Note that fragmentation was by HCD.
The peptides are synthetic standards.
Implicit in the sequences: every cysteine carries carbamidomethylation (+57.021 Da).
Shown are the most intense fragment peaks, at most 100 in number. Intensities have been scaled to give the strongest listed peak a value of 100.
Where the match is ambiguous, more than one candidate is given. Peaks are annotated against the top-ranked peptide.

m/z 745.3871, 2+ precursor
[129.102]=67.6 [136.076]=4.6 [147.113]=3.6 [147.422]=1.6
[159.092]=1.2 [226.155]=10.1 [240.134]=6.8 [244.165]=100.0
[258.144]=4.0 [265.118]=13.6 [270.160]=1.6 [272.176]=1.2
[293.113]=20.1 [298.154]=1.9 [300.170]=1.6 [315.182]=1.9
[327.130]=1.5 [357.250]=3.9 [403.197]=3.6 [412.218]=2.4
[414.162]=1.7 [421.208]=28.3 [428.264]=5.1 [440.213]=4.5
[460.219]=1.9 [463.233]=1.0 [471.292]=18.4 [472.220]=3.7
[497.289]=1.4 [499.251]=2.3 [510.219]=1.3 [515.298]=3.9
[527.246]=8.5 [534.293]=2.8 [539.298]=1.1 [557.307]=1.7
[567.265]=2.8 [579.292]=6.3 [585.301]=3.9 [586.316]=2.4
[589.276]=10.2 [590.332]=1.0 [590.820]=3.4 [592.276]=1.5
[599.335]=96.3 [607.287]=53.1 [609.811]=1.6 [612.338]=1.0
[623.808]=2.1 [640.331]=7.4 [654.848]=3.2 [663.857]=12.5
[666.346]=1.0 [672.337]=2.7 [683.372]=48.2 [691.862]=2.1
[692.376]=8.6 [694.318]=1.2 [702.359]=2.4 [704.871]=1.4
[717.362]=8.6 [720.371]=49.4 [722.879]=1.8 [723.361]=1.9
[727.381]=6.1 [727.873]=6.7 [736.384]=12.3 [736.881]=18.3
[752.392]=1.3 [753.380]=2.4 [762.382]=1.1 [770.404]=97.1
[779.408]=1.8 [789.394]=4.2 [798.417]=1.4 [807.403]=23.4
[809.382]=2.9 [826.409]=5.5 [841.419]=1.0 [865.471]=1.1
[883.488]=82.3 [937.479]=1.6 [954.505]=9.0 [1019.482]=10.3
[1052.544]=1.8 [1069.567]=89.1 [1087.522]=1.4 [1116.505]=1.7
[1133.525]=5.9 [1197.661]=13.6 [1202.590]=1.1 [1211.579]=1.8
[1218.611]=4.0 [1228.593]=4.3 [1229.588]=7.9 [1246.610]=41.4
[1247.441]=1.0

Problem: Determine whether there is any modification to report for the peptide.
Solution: No, none.

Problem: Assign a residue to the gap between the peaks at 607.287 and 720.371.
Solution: It works out to 113.084, which fits leucine or isoleucine (L/I) (residue mass 113.084).

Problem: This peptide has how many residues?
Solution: Its length is 12 residues.

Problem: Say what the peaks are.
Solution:
y1: 147.113
y2: 244.165
y3: 357.250
y4: 471.292
y5: 586.316
y6: 683.372
y7: 770.404
y8: 883.488
y9: 1069.567
y10: 1197.661
y10++: 599.335
y11++: 663.857
b2: 293.113
b3: 421.208
b4: 607.287
b5: 720.371
b6: 807.403
b8: 1019.482
b9: 1133.525
b9++: 567.265
b10: 1246.610
b10++: 623.808
b11++: 672.337
y1-H2O: 129.102
y2-H2O: 226.155
y6-NH3: 666.346
y7-H2O: 752.392
y7-NH3: 753.380
y8-H2O: 865.471
y9-NH3: 1052.544
y10-H2O++: 590.332
y10-NH3++: 590.820
y11-H2O++: 654.848
b3-H2O: 403.197
b4-H2O: 589.276
b5-H2O: 702.359
b6-H2O: 789.394
b9-NH3: 1116.505
b10-H2O: 1228.593
b10-NH3: 1229.588
a2: 265.118
a4: 579.292
a5: 692.376
a6: 779.408
a10: 1218.611
parent-H2O++: 736.384
parent-NH3++: 736.881
int. EK-H2O: 240.134
int. EK: 258.144
int. WL-CO: 272.176
int. WL: 300.170
int. KW: 315.182
int. PDN: 327.130
int. SPDN: 414.162
int. KWL: 428.264
int. PDNI: 440.213
int. KWLS: 515.298
int. EKWL: 557.307
Imm-Y: 136.076
Imm-W: 159.092

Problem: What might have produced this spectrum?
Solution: YEKWLSPDNIPK
Confidence: 0.99

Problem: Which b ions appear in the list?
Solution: b2, b3, b4, b5, b6, b8, b9, b10 and b11.